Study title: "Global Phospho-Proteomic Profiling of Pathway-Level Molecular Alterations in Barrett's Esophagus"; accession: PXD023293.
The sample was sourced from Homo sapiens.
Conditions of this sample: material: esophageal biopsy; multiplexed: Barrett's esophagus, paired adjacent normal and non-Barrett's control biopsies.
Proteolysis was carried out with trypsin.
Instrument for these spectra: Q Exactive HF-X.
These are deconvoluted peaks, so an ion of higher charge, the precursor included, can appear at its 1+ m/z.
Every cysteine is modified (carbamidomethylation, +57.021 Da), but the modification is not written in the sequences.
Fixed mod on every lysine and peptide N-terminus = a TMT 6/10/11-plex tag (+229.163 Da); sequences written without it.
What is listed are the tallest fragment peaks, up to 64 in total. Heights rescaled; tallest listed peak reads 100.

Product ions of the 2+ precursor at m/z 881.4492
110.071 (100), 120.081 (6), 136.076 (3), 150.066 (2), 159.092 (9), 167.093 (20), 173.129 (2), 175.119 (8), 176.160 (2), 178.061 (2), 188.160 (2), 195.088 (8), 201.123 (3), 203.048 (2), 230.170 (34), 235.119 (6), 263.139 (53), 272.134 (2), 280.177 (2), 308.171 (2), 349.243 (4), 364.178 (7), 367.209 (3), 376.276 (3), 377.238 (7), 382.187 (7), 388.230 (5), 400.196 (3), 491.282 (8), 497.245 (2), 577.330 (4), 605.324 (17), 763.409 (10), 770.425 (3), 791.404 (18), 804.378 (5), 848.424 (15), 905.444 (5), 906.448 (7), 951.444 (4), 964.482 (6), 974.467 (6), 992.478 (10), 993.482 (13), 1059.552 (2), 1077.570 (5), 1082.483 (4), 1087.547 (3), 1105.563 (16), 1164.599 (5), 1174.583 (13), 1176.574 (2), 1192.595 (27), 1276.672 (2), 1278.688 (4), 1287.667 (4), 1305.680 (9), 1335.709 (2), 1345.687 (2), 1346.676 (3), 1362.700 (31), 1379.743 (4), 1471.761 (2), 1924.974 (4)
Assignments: {"110.071": "H immonium", "263.139": "y2", "230.170": "tag ion", "1362.700": "b11", "1192.595": "b9", "167.093": "int. GH-CO", "791.404": "b4", "605.324": "b3", "1105.563": "b8", "848.424": "b5", "1174.583": "b9-H2O", "993.482": "b7 isotope", "992.478": "b7", "763.409": "a4", "1305.680": "b10", "159.092": "W immonium", "491.282": "b2", "195.088": "int. GH", "377.238": "b1", "382.187": "y3-H2O", "974.467": "b7-H2O", "235.119": "int. HP", "120.081": "F immonium", "964.482": "a7", "1077.570": "a8", "905.444": "b6", "1164.599": "a9", "577.330": "a3", "1287.667": "b10-H2O", "349.243": "a1", "201.123": "int. SL", "770.425": "y7", "400.196": "y3", "1087.547": "b8-H2O", "308.171": "int. LGH", "173.129": "int. SL-CO"}
Proposed peptide: FNNWGGSLSLGHPF 99%
PTMs: only the fixed ones; Molecular formula: C80[13C]4H117N20[15N]O21; Theoretical neutral mass: 1760.8837 Da; Error: +0.1 ppm; Explained intensity: 85%; Bonds covered: 12 of 13; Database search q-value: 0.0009; Protein's organism: Homo sapiens; Observed mass: 1760.884 Da; Cleavage: one end was not made by the enzyme; Residues the ladder does not order: P13-F14